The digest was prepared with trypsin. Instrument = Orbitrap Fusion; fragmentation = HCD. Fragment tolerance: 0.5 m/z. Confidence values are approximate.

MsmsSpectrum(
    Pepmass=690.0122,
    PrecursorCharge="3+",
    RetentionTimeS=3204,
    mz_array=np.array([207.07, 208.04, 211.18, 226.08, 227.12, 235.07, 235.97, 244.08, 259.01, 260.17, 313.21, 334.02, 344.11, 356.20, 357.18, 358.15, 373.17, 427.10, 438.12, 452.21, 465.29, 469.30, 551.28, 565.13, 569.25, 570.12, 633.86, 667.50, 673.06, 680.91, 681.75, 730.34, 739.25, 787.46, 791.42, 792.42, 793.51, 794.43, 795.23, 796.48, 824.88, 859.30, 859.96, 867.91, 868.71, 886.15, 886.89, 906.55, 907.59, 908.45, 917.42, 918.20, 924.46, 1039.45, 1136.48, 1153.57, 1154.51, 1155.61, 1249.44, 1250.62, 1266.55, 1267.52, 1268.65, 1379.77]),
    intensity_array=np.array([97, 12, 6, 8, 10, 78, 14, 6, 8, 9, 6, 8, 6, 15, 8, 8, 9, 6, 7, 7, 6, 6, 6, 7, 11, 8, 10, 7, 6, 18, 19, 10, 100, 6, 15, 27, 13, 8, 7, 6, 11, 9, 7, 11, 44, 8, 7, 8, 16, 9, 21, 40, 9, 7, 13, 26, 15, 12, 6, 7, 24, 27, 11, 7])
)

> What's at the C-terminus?
K, that is, lysine.

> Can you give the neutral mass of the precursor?
That works out to 2067.015 Da: (m/z − 1.00728) × 3.

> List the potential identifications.
AYVSGNPILNDEEYDKLK - confident

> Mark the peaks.
a(2)	207.07
b(2)	235.07
y(2)	260.17
b(3)	334.02
y(10)(2+)	633.86
y(12)-17(2+) or y(12)-18(2+)	730.34
y(12)(2+)	739.25
y(14)(2+)	824.88
y(15)(2+)	867.91
y(7)-18	906.55
y(16)(2+)	917.42
y(7)	924.46
y(8)	1039.45
y(9)-17	1136.48
y(9)	1153.57
y(9) M+1	1154.51
y(10)	1266.55
y(11)	1379.77

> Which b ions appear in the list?
b2 and b3.

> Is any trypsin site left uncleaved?
Total missed: 1 (after K16).

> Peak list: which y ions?
y2, y7, y8, y9, y10, y11, y12, y14, y15 and y16.